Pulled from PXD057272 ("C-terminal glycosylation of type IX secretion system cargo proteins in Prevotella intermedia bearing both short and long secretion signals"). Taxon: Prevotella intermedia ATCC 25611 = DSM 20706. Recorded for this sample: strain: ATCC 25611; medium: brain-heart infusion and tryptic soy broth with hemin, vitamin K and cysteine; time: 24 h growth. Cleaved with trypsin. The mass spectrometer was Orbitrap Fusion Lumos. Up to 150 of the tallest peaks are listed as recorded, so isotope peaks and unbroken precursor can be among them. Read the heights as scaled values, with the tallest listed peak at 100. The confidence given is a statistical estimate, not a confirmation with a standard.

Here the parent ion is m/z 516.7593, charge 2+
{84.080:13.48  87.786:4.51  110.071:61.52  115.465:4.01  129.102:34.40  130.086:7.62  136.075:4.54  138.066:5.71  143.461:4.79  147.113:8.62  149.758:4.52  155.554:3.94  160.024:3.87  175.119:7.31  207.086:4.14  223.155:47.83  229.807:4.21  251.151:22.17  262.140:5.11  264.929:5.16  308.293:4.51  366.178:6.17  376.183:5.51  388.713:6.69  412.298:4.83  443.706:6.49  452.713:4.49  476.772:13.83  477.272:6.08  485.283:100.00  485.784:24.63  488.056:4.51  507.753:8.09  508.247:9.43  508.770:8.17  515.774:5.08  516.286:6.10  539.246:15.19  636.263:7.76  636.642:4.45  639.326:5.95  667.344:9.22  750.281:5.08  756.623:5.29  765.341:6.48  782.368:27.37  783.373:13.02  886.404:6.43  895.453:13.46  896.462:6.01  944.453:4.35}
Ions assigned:
m/z 84.080: imm K-NH3
m/z 110.071: imm H
m/z 129.102: y1-H2O
m/z 130.086: y1-NH3
m/z 136.075: imm Y
m/z 147.113: y1
m/z 223.155: a2
m/z 251.151: b2
m/z 262.140: y2
m/z 366.178: b3
m/z 376.183: y3
m/z 443.706: b7++
m/z 507.753: precursor-H2O++
m/z 508.247: precursor-NH3++
m/z 539.246: y4
m/z 639.326: b5-H2O
m/z 667.344: y5
m/z 765.341: y6-NH3
m/z 782.368: y6
m/z 783.373: y6 isotope
m/z 886.404: b7
m/z 895.453: y7
m/z 896.462: y7 isotope
Best match: HIDKYNDK
Estimated probability: 99%
Other candidates: nothing close
Modifications: none; Theoretical neutral mass: 1031.5036 Da; Precursor error: +0.4 ppm; Bond coverage: 7 of 7; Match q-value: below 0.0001; Neutral mass: 1031.504 Da